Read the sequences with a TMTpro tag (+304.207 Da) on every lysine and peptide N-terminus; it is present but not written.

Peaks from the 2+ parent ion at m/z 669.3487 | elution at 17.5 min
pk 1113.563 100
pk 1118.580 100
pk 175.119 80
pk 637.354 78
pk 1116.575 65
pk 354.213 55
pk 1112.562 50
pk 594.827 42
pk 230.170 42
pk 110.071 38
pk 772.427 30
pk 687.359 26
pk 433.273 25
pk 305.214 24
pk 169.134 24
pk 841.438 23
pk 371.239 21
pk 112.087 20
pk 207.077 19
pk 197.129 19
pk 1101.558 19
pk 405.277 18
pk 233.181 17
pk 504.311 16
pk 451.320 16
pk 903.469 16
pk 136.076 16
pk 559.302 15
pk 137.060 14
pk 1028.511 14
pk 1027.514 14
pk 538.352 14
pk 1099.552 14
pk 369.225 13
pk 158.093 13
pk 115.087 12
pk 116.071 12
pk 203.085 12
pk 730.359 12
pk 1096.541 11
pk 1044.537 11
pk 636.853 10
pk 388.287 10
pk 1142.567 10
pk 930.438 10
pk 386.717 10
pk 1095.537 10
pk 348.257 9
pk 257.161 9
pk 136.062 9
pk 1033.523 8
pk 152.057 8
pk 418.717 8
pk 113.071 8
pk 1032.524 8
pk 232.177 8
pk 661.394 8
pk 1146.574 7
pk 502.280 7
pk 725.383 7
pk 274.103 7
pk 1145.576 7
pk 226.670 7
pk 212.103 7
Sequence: QAM(ox)QGMPVR (0.99)
Modifications: oxidation on M3
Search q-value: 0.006
Measured neutral mass: 1336.683 Da
Order not fixed by the main ion series: P7-V8
Identified fragments: y1 175.119; precursor-CH4SO²⁺ 637.354; y3-NH3 354.213; b5-CH4SO 772.427; y6 687.359; b1 433.273; whole tag 305.214; y8-CH4SO 841.438; y3 371.239; imm. R-NH3 112.087; a1 405.277; b2 504.311; b6-CH4SO 903.469; y5 559.302; y1-NH3 158.093; y2-NH3 257.161; b8-H2O M+1 1146.574; y4 502.280; b8-H2O 1145.576

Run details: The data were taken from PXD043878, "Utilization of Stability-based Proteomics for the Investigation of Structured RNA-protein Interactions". The sample was taken from Homo sapiens. Recorded for this sample: strain: LNCaP; material: nuclear lysate. Protease used: trypsin. Instrument: Orbitrap Exploris 480; fragmentation: HCD.